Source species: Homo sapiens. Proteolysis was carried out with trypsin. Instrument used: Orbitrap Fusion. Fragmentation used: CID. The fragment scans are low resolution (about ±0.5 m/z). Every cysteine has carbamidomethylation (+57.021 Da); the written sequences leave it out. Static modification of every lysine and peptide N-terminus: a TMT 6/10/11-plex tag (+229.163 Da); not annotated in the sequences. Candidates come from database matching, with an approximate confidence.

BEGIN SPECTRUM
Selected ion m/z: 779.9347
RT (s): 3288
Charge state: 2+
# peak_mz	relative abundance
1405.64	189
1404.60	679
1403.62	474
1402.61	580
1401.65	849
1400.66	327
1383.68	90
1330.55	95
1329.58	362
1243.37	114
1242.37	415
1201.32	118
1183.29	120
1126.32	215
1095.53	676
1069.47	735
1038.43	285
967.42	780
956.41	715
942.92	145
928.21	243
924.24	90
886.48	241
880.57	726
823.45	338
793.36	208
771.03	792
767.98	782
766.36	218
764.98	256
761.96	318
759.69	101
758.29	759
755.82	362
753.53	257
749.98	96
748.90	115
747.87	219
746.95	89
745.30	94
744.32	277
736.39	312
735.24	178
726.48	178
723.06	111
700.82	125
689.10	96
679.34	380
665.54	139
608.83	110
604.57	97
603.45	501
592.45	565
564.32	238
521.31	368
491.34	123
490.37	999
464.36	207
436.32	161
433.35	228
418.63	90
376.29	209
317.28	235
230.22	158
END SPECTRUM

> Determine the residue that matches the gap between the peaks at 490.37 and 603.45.
The interval measures 113.08 and matches leucine or isoleucine (L/I), residue mass 113.08.

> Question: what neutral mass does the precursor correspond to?
1557.855 Da, where the mass equals 2 times (m/z − 1.00728).

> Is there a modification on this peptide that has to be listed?
No.

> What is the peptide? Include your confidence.
1. SFGASGGYIGGK, probability 99%

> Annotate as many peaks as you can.
317.28 = b1 | 376.29 = y1 | 433.35 = y2 | 436.32 = a2 | 464.36 = b2 | 490.37 = y3 | 491.34 = y3 M+1 | 521.31 = b3 | 564.32 = a4 | 592.45 = b4 | 603.45 = y4 | 604.57 = y4 M+1 | 679.34 = b5 | 736.39 = b6 | 766.36 = y5 | 771.03 = precursor-H2O++ | 793.36 = b7 | 823.45 = y6 | 880.57 = y7 | 956.41 = b8 | 967.42 = y8 | 1038.43 = y9 | 1069.47 = b9 | 1095.53 = y10 | 1242.37 = y11 | 1243.37 = y11 M+1

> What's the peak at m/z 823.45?
That's y6 at m/z 823.45, in other words the last 6 residues (GYIGGK), charge 1+.

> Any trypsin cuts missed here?
No.